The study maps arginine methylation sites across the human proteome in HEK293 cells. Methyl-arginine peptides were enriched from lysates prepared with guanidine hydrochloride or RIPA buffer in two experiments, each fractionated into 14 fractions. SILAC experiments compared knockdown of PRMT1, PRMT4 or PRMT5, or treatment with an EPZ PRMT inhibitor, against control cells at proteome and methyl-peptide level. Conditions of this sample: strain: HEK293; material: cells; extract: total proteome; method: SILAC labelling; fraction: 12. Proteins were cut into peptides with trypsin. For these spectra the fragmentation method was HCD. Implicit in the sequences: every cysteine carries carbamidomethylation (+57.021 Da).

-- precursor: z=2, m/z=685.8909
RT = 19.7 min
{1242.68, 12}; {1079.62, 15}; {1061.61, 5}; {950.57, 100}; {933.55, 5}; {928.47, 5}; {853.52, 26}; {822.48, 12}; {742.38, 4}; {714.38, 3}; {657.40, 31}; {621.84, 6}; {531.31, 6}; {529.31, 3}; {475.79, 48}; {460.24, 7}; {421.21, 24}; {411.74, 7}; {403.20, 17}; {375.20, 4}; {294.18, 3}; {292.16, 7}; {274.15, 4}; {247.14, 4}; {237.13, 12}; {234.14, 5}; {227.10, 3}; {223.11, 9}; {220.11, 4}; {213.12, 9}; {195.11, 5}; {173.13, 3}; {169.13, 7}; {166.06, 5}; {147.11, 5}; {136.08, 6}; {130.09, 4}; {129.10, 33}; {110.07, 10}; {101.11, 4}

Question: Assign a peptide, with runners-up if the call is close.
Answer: KYEPPVPTRVGK 0.99

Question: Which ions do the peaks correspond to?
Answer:
101.11 → a1+
129.10 → y1-H2O+
130.09 → y1-NH3+
136.08 → imm(Y)
147.11 → y1+
195.11 → internal PP
227.10 → internal EP
274.15 → b2-H2O+
292.16 → b2+
294.18 → internal PPV
403.20 → b3-H2O+
421.21 → b3+
475.79 → y9++
531.31 → y10-H2O++
621.84 → y11++
657.40 → y6+
714.38 → b6+
853.52 → y8+
933.55 → y9-NH3+
950.57 → y9+
1061.61 → y10-H2O+
1079.62 → y10+
1242.68 → y11+